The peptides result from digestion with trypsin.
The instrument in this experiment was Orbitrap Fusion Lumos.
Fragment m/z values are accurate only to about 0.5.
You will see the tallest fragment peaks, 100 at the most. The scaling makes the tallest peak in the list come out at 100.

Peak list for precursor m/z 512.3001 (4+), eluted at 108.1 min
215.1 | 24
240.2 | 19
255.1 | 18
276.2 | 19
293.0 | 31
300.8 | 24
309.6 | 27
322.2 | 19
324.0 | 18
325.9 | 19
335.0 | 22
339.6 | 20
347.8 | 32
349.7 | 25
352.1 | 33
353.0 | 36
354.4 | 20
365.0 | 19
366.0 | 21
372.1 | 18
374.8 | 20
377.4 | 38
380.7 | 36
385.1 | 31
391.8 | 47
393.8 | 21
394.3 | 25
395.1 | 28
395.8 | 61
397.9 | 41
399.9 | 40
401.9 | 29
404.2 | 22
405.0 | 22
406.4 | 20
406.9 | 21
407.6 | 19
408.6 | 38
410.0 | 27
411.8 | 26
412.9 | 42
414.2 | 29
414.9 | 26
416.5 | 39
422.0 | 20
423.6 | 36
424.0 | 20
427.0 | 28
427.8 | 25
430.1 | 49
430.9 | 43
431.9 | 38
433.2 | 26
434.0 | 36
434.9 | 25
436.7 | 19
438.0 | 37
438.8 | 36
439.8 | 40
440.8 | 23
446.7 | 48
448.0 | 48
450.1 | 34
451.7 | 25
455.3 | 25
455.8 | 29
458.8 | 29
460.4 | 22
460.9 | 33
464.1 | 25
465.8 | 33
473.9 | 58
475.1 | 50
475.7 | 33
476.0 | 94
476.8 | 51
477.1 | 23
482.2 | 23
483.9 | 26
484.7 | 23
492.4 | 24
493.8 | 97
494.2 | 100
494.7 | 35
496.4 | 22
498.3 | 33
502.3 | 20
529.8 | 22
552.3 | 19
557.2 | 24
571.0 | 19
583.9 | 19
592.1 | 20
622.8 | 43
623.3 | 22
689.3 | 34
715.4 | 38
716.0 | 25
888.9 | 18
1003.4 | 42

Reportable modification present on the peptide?
Yes. Modification list: oxidation on M1.

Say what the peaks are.
b2	276.2
b5^2	309.6
b7^2	401.9
b3	404.2
y8^2	502.3
b10^2	571.0
y10^2	622.8
b6	689.3
y12^2	715.4
y8	1003.4

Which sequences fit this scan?
M[+15.9949]KQITAIIKPFKLDEVR
Confidence: 90%

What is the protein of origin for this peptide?
Nitrogen regulatory protein PII (glnK, Q0KDM3), residues 1 to 17.